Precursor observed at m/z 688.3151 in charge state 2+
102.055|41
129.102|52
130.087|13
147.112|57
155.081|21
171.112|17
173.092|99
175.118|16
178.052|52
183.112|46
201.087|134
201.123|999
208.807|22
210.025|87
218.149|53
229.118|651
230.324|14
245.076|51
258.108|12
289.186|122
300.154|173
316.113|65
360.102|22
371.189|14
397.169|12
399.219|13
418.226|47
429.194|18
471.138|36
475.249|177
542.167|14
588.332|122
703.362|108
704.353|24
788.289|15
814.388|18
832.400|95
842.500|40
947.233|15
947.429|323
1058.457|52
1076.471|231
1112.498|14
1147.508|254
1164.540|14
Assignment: DLAEDEDLGEAAK 0.99
PTMs: none; Molecular formula: C56H90N14O26; Calculated monoisotopic mass: 1374.6151 Da; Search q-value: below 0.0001; Source protein: Uncharacterized protein (RAM_32415, A0A9R0P259); Position in protein: 125-137; Observed mass: 1374.616 Da; Stretches of unproven order: D1-L2
Explained peaks:
m/z 102.055: imm. E
m/z 129.102: y1-H2O+
m/z 130.087: y1-NH3+
m/z 147.112: y1+
m/z 171.112: internal-LG
m/z 173.092: internal-AE-CO
m/z 201.087: internal-AE
m/z 201.123: a2+
m/z 218.149: y2+
m/z 229.118: b2+
m/z 245.076: internal-ED
m/z 258.108: internal-GEA
m/z 289.186: y3+
m/z 300.154: b3+
m/z 316.113: internal-AED
m/z 360.102: internal-DED
m/z 371.189: internal-LGEA
m/z 418.226: y4+
m/z 429.194: b4+
m/z 475.249: y5+
m/z 588.332: y6+
m/z 703.362: y7+
m/z 788.289: b7+
m/z 814.388: y8-H2O+
m/z 832.400: y8+
m/z 947.429: y9+
m/z 1058.457: y10-H2O+
m/z 1076.471: y10+
m/z 1147.508: y11+

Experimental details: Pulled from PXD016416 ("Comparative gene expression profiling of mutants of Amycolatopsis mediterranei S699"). The analysed material came from Amycolatopsis mediterranei S699. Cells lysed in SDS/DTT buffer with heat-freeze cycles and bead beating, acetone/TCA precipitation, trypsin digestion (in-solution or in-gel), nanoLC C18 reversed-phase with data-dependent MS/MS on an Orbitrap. Recorded for this sample: material: cells. The proteins had been digested by trypsin. The mass spectrometer was Q Exactive.